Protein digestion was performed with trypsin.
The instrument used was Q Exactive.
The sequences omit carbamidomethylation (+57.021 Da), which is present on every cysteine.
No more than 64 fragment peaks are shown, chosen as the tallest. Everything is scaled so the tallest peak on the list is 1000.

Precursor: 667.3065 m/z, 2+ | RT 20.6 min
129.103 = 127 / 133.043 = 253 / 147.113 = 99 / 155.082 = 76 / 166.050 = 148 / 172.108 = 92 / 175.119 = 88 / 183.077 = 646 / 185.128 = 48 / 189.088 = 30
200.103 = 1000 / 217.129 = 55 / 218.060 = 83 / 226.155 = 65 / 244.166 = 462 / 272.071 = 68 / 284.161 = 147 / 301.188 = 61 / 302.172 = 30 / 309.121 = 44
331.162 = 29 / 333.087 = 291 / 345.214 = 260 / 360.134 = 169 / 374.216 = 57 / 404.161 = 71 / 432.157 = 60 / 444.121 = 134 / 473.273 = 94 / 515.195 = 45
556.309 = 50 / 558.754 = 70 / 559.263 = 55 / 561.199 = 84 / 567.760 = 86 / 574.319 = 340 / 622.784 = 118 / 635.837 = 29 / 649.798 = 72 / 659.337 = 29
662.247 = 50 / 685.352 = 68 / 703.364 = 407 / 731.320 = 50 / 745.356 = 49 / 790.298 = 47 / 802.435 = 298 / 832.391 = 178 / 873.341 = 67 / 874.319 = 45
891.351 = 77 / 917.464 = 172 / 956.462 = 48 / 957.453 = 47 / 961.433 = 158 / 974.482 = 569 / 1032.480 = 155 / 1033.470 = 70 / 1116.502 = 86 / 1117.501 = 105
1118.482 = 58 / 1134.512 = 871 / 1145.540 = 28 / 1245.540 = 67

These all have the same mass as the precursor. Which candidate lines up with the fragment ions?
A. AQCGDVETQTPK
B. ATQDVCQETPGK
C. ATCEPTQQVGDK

Which one? A, AQCGDVETQTPK.

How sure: secure
Fragment matches: 129.103: y1-H2O, 133.043: C(cam) immonium, 147.113: y1, 172.108: a2, 183.077: b2-NH3, 200.103: b2, 218.060: int(CG), 226.155: y2-H2O, 244.166: y2, 331.162: int(TQT), 333.087: int(CGD), 345.214: y3, 360.134: b3, 432.157: int(CGDV), 473.273: y4, 556.309: y5-H2O, 558.754: y10-H2O++, 567.760: y10++, 574.319: y5, 622.784: y11-H2O++, 685.352: y6-H2O, 703.364: y6, 802.435: y7, 917.464: y8, 956.462: y9-H2O, 957.453: y9-NH3, 974.482: y9, 1116.502: y10-H2O, 1117.501: y10-H2O isotope, 1134.512: y10, 1245.540: y11-NH3